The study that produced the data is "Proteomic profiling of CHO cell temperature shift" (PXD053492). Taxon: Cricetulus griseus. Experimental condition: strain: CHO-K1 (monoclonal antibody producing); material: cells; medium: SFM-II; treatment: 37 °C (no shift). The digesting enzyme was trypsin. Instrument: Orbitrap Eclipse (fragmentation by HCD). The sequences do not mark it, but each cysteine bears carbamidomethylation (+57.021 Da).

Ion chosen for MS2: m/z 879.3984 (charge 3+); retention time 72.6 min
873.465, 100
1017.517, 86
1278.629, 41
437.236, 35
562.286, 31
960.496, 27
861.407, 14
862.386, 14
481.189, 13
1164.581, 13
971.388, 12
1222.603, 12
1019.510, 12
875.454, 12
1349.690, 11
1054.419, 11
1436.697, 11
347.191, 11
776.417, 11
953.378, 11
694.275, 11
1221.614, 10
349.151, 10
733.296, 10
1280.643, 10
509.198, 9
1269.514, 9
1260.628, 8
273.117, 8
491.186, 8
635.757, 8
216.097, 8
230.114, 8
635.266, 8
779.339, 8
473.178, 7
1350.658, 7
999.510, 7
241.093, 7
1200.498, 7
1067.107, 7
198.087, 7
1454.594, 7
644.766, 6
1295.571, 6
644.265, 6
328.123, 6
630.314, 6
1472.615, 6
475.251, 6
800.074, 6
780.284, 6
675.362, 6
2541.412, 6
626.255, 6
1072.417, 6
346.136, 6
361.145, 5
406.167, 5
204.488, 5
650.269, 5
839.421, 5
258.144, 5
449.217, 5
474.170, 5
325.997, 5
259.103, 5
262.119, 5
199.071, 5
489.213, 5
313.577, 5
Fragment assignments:
347.19  y3 +AEK
475.25  y4 +Q
562.29  y5 +S
675.36  y6 +L
776.42  y7 +T
873.47  y8 +P
437.24  y8²⁺
960.50  y9 +S
1017.52  y10 +G
1164.58  y11 +F
1221.61  y12 +G
1278.63  y13 +G
1349.69  y14 +A
1436.70  y15 +S
259.10  b4
346.14  b5 +S
509.20  b6 +Y
694.28  b9 +GGA
971.39  b12 +GGY
1072.42  b13 +T
1200.50  b14 +Q
1472.62  b18
258.14  y2-H2O
999.51  y10-H2O
1260.63  y13-H2O
241.09  b4-H2O
328.12  b5-H2O
491.19  b6-H2O
733.30  b10-H2O
953.38  b12-H2O
1054.42  b13-H2O
1269.51  b15-H2O
1454.59  b18-H2O
198.09  int. QS-H2O
216.10  int. QS
230.11  int. TQ
262.12  int. GGF
273.12  int. SAGG
349.15  int. YGGA
Ranked matches:
#1 GGGSSYGGAGGYTQSAGGFGSPTLSQAEK | 0.99
Modifications: none
Formula: C111H166N32O43
Calculated monoisotopic mass: 2635.1787 Da
Precursor error: -2.0 ppm
Explained intensity: 72%
Bonds covered: 19 of 28
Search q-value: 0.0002
Taxon: Cricetulus griseus